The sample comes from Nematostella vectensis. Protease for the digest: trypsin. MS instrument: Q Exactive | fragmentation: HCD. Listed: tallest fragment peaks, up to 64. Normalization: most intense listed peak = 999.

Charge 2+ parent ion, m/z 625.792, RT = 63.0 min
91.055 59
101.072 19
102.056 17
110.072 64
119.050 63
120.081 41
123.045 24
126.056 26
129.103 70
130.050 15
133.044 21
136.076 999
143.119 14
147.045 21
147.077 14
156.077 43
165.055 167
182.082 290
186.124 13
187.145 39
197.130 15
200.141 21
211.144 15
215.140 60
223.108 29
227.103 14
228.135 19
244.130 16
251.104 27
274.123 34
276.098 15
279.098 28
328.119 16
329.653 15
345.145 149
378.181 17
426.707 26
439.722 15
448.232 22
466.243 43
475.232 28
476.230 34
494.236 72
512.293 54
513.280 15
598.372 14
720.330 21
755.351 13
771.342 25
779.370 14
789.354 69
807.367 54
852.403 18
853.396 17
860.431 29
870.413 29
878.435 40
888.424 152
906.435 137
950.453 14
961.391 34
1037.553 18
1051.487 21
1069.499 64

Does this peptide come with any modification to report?
Modifications to report: none.

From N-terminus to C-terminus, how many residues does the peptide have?
Number of residues: 10.

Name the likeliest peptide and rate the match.
EINHPESVYY (prob. 99%)

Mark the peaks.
[(136.076, "imm Y"), (182.082, "y1"), (888.424, "b8-H2O"), (345.145, "y2"), (906.435, "b8"), (494.236, "b4"), (789.354, "b7-H2O"), (110.072, "imm H"), (1069.499, "b9"), (215.140, "a2"), (807.367, "b7"), (466.243, "a4"), (878.435, "a8"), (476.230, "b4-H2O"), (1051.487, "b9-H2O"), (720.330, "b6"), (200.141, "int(IN-CO)"), (228.135, "int(IN)"), (102.056, "a1"), (227.103, "int(PE)"), (779.370, "a7")]